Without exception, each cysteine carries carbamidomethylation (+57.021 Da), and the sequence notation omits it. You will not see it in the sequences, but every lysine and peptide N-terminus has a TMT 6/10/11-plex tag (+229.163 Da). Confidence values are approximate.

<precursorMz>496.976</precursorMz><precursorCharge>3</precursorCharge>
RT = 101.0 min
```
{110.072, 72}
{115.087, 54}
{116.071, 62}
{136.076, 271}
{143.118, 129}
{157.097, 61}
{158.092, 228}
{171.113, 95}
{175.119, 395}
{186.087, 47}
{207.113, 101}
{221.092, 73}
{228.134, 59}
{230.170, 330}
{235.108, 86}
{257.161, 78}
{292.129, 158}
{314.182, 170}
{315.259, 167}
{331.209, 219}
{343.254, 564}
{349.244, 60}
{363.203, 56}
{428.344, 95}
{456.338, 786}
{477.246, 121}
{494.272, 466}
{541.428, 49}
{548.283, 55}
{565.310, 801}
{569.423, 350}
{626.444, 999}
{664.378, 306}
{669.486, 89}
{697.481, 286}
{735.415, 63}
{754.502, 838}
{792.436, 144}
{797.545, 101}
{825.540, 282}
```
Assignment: LLLGAGAVAYGVR
P(correct): 0.99
Theoretical neutral mass: 1487.9027 Da | Share of listed intensity explained: 97% | Cleavages seen: 11 of 12 | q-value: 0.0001 | Protein: Prohibitin-2 (PHB2, Q99623) | Protein positions: 25-37 | Species: Homo sapiens | Observed mass: 1487.906 Da | Residues the ladder does not order: G11-V12
Annotated peaks: 175.119 y1; 331.209 y3; 494.272 y4; 565.310 y5; 664.378 y6; 735.415 y7; 792.436 y8; 343.254 b1; 456.338 b2; 569.423 b3; 626.444 b4; 697.481 b5; 754.502 b6; 825.540 b7; 158.092 y1-NH3; 257.161 y2-NH3; 314.182 y3-NH3; 477.246 y4-NH3; 548.283 y5-NH3; 315.259 a1; 428.344 a2; 541.428 a3; 669.486 a5; 797.545 a7; 143.118 internal LG-CO; 157.097 internal GV; 171.113 internal LG; 186.087 internal GAG; 207.113 internal AY-CO; 221.092 internal YG; 228.134 internal GAV; 235.108 internal AY; 292.129 internal AYG; 136.076 Y immonium; 230.170 whole tag

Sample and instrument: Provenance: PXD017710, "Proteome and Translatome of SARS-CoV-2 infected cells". Origin (species): Homo sapiens. Sample details: run type: fraction series; material: cells; fraction: 8. Protein cleavage by trypsin. Peptides were fragmented with HCD and the spectra were recorded on Q Exactive HF.